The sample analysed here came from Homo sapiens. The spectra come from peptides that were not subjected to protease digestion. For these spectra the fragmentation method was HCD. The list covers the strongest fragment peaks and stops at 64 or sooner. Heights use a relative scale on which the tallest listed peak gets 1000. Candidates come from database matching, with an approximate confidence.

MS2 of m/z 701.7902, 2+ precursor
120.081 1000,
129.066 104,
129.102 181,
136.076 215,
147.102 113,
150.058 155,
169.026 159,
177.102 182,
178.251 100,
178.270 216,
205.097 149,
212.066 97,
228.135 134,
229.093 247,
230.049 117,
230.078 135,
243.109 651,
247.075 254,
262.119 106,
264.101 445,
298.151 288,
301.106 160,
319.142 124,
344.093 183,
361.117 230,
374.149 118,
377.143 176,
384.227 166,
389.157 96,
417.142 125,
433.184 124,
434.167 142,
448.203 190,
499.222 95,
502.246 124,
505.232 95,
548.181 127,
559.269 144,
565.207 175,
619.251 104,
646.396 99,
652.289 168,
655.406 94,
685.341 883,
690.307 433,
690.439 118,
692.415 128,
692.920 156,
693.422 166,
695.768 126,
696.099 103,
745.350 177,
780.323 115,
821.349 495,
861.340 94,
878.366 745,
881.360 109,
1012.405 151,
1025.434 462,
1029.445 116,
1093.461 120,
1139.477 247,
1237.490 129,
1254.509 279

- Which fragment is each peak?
  y1 +M = 150.058, y2 +N = 264.101, y9 = 1029.445, b2 +AG = 129.066, b3 +N = 243.109, b4 +M = 374.149, b5 +K = 502.246, b6 +G = 559.269, b7 +M = 690.307, b8 +M = 821.349, b9 +G = 878.366, b10 +F = 1025.434, b11 +N = 1139.477, y2-NH3 = 247.075, y3-NH3 = 361.117, y5-NH3 = 565.207, y9-NH3 = 1012.405, b9-NH3 = 861.340, internal-GF-CO = 177.102, internal-GF = 205.097, internal-NN = 229.093, internal-FN = 262.119, internal-GFN = 319.142, internal-GFNN = 433.184, internal-MKGM = 448.203, imm. F = 120.081

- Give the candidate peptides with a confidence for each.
  AGNMKGMMGFNNM
ID confidence: very high, 99%

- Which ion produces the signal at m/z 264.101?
  The identity of the m/z 264.101 peak is y2: the last 2 residues (NM), charge 1+.